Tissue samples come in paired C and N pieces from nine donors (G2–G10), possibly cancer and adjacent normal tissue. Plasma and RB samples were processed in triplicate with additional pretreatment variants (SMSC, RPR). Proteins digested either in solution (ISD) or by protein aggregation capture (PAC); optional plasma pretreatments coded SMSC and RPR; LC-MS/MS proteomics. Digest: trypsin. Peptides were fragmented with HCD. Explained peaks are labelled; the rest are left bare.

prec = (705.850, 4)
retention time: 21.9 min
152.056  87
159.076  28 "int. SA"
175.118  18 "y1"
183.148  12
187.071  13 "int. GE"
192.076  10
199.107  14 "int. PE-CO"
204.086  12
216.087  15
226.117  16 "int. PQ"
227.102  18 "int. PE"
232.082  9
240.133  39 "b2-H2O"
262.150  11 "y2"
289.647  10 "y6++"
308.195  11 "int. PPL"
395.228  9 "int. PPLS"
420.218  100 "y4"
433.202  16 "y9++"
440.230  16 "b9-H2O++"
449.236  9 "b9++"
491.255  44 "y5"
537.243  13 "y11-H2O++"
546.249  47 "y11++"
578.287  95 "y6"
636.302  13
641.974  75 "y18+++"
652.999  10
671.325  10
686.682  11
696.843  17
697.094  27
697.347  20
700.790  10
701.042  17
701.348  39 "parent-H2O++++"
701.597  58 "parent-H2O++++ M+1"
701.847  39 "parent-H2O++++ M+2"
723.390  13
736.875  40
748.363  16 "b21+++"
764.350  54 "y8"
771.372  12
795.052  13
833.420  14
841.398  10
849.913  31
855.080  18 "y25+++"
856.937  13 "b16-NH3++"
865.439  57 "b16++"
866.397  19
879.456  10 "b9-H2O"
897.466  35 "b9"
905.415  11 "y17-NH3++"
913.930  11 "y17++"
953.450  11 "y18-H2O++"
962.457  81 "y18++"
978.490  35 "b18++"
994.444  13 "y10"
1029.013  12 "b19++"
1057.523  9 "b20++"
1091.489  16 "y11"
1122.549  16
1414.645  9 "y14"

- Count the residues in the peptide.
  Its length is 27 residues.

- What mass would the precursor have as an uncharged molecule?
  The value is 2819.371 Da, the product of (m/z − 1.00728) and 4.

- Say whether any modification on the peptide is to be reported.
  None to report.

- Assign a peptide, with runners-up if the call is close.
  {"EKPPLSASSPQQRPPEPETGESAGTSR": "99%"}

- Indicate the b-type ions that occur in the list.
  b9, b16, b18, b19, b20 and b21.

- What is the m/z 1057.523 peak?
  The ion b20++ gives the peak at m/z 1057.523; it corresponds to the first 20 residues (EKPPLSASSPQQRPPEPETG), charge 2+.